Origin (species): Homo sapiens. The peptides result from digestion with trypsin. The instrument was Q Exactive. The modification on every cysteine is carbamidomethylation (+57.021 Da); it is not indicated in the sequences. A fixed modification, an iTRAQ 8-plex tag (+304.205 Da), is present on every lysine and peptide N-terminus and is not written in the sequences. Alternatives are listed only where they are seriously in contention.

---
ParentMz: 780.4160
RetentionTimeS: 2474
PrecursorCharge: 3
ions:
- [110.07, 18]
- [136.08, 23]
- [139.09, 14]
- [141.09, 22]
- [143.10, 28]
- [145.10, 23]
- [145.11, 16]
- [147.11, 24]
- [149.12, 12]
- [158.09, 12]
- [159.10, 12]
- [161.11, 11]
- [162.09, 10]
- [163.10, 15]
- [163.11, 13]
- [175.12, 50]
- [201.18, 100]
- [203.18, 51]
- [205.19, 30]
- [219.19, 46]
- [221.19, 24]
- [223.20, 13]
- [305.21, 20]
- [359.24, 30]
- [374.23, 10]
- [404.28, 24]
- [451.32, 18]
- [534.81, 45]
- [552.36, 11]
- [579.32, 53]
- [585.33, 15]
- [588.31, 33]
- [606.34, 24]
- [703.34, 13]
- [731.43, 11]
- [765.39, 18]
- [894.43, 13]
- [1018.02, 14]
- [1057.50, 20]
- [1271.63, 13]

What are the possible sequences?
- SKEDTIYEADLQYR, probability 0.99

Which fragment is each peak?
136.08 -> imm Y | 158.09 -> y1-NH3 | 175.12 -> y1 | 534.81 -> b4 2+ | 579.32 -> y4 | 585.33 -> b5 2+ | 765.39 -> y6 | 894.43 -> y7 | 1057.50 -> y8 | 1271.63 -> y10

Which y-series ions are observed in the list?
y1, y4, y6, y7, y8 and y10.

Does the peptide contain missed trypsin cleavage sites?
Missed cleavages: 1; C-terminal to K2.

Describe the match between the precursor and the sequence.
Calc. m/z 780.4161, error -0.2 ppm.